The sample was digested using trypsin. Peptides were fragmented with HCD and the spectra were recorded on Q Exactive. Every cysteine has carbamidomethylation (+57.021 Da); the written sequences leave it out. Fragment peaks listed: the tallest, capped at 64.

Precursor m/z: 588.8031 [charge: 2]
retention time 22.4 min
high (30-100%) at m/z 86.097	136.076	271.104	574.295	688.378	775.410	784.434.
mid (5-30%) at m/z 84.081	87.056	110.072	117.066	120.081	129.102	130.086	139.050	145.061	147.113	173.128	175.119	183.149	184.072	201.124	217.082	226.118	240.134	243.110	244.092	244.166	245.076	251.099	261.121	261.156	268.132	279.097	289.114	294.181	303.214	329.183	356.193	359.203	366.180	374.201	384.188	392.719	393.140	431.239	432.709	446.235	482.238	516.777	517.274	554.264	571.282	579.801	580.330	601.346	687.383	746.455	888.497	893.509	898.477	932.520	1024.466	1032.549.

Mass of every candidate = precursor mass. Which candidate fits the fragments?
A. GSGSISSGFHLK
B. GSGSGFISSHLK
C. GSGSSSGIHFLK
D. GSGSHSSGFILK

Choice A (GSGSISSGFHLK). Compare the matched b and y ions: 9 for A, 6 for B, 6 for C and 6 for D.

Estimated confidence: 99%
What each peak is: {"immonium K-NH3": 84.081, "immonium L/I": 86.097, "immonium H": 110.072, "a2": 117.066, "immonium F": 120.081, "y1-H2O": 129.102, "y1-NH3": 130.086, "b2": 145.061, "y1": 147.113, "b3-H2O": 184.072, "a4": 261.121, "b4-H2O": 271.104, "b4": 289.114, "b5-H2O": 384.188, "y10^2": 516.777, "p-H2O^2": 579.801, "y5": 601.346, "y6": 688.378, "y7": 775.410, "y8": 888.497, "y10": 1032.549}